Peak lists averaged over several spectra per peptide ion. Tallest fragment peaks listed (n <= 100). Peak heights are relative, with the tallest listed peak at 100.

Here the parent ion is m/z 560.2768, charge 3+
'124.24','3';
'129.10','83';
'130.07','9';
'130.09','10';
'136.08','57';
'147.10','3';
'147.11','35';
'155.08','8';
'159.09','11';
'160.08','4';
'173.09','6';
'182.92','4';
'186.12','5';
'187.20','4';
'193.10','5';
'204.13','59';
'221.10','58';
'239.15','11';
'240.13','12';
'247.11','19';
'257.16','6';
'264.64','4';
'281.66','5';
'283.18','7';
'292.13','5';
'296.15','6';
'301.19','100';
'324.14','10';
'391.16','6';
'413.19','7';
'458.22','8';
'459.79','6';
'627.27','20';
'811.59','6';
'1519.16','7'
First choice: VGYM[+57.0215]HWYQQKPGK
Estimated confidence: favoured
Close rivals: VGYMH[+57.0215]WYQQKPGK (outside chance)
Fragment annotation (first sequence):
a2+	129.10
y1-NH3+	130.09
Y immonium	136.08
y1+	147.11
internal PG	155.08
W immonium	159.09
y2-H2O+	186.12
y2+	204.13
internal QK	257.16
y3-H2O+	283.18
internal YQ	292.13
internal HW-CO	296.15
y3+	301.19
internal HW	324.14
b5-H2O+	627.27

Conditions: Peptide fragmentation: HCD.